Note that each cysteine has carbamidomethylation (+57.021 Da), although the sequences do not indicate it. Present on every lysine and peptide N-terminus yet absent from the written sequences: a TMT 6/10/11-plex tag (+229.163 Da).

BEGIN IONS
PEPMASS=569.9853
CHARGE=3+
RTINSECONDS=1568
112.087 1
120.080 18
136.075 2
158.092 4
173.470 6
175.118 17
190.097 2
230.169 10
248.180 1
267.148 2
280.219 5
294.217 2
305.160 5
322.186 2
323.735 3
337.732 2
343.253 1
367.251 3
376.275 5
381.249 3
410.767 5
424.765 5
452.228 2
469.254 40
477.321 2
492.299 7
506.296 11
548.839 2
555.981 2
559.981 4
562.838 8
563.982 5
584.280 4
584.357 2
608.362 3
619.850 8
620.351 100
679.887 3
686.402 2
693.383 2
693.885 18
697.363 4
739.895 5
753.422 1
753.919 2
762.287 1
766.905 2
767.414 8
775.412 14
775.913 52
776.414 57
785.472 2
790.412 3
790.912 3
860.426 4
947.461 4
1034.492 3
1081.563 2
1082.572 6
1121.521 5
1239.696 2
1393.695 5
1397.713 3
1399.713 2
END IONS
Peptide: KSSSYLDFFR
Est. probability: 0.99
Modified residues: only the fixed ones | Error: -3.3 ppm | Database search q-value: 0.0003 | Source protein: Major facilitator superfamily (MFS) profile domain-containing protein (CTHT_0057310, G0SCI1) | Precursor neutral mass: 1706.934 Da | Order not fixed by the main ion series: none
Peak identities: 175.118 [y1]; 322.186 [y2]; 469.254 [y3]; 584.280 [y4]; 697.363 [y5]; 860.426 [y6]; 947.461 [y7]; 1034.492 [y8]; 1121.521 [y9]; 294.217 [b1^2]; 337.732 [b2^2]; 381.249 [b3^2]; 424.765 [b4^2]; 506.296 [b5^2]; 562.838 [b6^2]; 1239.696 [b7]; 620.351 [b7^2]; 693.885 [b8^2]; 767.414 [b9^2]; 158.092 [y1-17]; 305.160 [y2-17]; 452.228 [y3-17]; 563.982 [prec-18^3]; 112.087 [imm(R-17)]; 120.080 [imm(F)]; 136.075 [imm(Y)]; 230.169 [tag ion]

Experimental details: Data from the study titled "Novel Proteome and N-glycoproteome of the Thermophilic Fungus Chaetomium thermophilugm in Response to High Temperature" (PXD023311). Biological source: Thermochaetoides thermophila. Cleavage enzyme: trypsin. Fragmentation: HCD; instrument: Q Exactive Plus.